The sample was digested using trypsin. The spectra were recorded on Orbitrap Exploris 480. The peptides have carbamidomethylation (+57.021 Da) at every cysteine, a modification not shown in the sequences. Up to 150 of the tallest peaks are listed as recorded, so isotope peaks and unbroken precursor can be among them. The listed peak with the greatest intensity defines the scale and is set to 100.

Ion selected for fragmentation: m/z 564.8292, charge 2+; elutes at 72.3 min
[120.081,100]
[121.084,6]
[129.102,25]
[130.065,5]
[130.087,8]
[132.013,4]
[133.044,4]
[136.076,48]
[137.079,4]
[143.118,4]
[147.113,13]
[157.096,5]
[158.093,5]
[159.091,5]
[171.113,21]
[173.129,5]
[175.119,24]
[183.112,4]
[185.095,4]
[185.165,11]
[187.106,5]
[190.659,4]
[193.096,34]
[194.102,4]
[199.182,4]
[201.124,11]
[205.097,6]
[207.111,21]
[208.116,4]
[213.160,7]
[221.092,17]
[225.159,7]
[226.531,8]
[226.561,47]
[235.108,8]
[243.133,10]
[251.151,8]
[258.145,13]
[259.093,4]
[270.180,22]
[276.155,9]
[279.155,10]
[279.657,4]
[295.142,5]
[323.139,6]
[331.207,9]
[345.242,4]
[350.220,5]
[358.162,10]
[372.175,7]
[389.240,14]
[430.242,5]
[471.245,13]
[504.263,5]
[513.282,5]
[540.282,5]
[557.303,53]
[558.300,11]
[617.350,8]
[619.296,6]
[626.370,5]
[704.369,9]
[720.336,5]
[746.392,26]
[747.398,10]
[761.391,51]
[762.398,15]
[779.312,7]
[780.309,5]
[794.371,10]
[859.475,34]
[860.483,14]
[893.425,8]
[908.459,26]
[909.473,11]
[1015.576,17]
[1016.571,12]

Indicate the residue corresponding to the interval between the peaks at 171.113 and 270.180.
gap=99.067; residue=valine (V); residue mass=99.068

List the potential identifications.
LGVLEEVIEK [99%]

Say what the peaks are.
mz,ion
129.102,y1-H2O
130.087,y1-NH3
143.118,a2
147.113,y1
171.113,b2
258.145,y2-H2O
270.180,b3
276.155,y2
358.162,internal-EEV
372.175,internal-LEE
389.240,y3
430.242,y7++
471.245,internal-VLEE
617.350,y5
746.392,y6
747.398,y6 M+1
859.475,y7
860.483,y7 M+1
1015.576,y9
1016.571,y9 M+1

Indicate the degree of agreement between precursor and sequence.
Compared with the calculated m/z (564.8292), the error amounts to +0.1 ppm.

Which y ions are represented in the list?
y1, y2, y3, y5, y6, y7 and y9.

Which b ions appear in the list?
b2 and b3.

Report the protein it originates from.
SLH domain-containing protein (CBS1_02140, A0ABX5QQK4), residues 298 to 307.